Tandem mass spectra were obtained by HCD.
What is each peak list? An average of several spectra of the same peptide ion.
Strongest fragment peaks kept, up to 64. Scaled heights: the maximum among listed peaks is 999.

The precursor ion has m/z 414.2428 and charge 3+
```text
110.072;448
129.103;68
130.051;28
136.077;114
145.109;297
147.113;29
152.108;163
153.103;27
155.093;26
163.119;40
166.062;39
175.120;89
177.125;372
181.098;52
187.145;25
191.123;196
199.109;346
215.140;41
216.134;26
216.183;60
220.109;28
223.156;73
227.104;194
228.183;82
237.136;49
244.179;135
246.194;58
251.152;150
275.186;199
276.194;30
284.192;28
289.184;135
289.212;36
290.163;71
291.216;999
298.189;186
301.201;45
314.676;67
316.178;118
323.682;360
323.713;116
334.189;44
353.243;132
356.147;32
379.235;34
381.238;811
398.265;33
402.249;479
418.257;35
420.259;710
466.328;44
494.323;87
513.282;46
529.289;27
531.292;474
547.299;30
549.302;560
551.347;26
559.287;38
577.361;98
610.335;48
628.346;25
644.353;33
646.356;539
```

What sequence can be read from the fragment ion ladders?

The 3+ precursor ion, m/z 414.2428, has neutral mass 1239.707 Da.

From a start of water plus a proton (19.018), the y ions read from the C-terminal end:
y1 291.216: +272.198 = K(+144.10)
y2 420.259: +129.043 = E
y3 549.302: +129.043 = E
y4 646.356: +97.054 = P
Spacing between the final y ion and MH+: 594.36 = a gap (residues unknown)

Starting from a proton (1.007), the b series reads from the N-terminus:
b1 244.179: +243.172 = V with the terminal +144.10
b2 381.238: +137.059 = H
b3 494.323: +113.085 = L/I

From b 494.323, y 646.356 and the neutral mass: 101.04 = T

The peptide [+144.1021]-VHLTPEEK[+144.1021] is the match, with a theoretical mass of 1239.707 Da. The masses do not tell L from I, so that choice is not read from the ladders.

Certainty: almost certain, 99%
Peak identities: {"y1": 291.216, "b2": 381.238, "y2": 420.259, "y3": 549.302, "y4": 646.356, "y2-H2O": 402.249, "y3-H2O": 531.292, "immonium H": 110.072, "y4++": 323.682, "internal TP": 199.109, "tag ion": 145.109, "b2++": 191.123, "internal PE": 227.104, "b4++": 298.189, "internal HL": 251.152, "b1": 244.179, "b4-H2O++": 289.184, "a2": 353.243, "b4-H2O": 577.361, "b3": 494.323, "internal HL-CO": 223.156, "y4-H2O++": 314.676, "a1": 216.183, "internal TP-H2O": 181.098, "a3": 466.328, "internal LT": 215.140, "internal PEE": 356.147, "internal LT-CO": 187.145, "y4-H2O": 628.346}